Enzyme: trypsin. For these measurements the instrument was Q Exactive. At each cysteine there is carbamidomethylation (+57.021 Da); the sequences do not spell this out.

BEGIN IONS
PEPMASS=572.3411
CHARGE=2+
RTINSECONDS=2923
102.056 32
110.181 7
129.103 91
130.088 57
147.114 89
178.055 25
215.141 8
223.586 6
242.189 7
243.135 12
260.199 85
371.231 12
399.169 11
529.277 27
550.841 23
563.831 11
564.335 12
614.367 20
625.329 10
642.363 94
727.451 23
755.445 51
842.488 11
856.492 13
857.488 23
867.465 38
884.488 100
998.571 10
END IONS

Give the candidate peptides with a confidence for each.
{"KLERLEDLK": "95%"}

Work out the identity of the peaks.
102.056 -> Imm-E | 129.103 -> y1-H2O | 130.088 -> y1-NH3 | 147.114 -> y1 | 215.141 -> int. LE-CO | 242.189 -> b2 | 243.135 -> int. LE | 260.199 -> y2 | 371.231 -> b3 | 563.831 -> p-NH3++ | 564.335 -> p-NH3++ isotope | 755.445 -> y6-H2O | 856.492 -> a7 | 867.465 -> b7-NH3 | 884.488 -> b7

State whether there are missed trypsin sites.
The enzyme failed to cut after K1 and R4, giving a count of 2.

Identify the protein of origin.
Gag-Pol polyprotein (gag-pro-pol, G4V4Z1), residues 406 to 414 (other genes whose proteins hold it: 13).

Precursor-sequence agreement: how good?
The theoretical value, m/z 572.3402, yields a relative error of +1.5 ppm.